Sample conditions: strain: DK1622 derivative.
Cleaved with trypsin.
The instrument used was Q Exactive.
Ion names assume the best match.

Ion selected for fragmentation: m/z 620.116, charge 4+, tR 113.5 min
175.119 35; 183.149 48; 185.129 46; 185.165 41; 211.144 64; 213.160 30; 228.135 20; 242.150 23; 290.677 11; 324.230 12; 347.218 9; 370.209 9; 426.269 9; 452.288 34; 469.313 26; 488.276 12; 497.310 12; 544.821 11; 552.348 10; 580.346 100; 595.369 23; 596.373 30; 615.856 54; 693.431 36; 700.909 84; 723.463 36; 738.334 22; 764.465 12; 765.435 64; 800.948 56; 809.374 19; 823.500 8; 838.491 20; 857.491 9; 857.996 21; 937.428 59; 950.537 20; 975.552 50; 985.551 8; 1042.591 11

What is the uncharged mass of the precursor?
2476.435 Da, where the mass equals 4 times (m/z − 1.00728).

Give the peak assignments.
175.119 [y1]; 595.369 [y5]; 723.463 [y6]; 838.491 [y7]; 975.552 [y8]; 488.276 [y8++]; 544.821 [y9++]; 580.346 [y10++]; 615.856 [y11++]; 700.909 [y13++]; 765.435 [y14++]; 800.948 [y15++]; 857.491 [y16++]; 985.551 [y18++]; 185.129 [b2]; 764.465 [b7]; 183.149 [internal LP-CO]; 211.144 [internal LP]; 242.150 [internal LQ]; 324.230 [internal LPL]; 370.209 [internal LQQ]; 452.288 [internal PLLQ]; 693.431 [internal PLLQQL]

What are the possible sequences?
ALPLLQQLAEGLAAIHDKGIIHR (99%)
Further peaks fit a co-eluting peptide: LVGGVAVINVGAATETEMK, charge 3, m/z 620.34; its peaks: 213.160 [b2]; 426.269 [b5]; 497.310 [b6]; 596.373 [b7]; 738.334 [y6]; 809.374 [y7]; 823.500 [b9]; 937.428 [y9]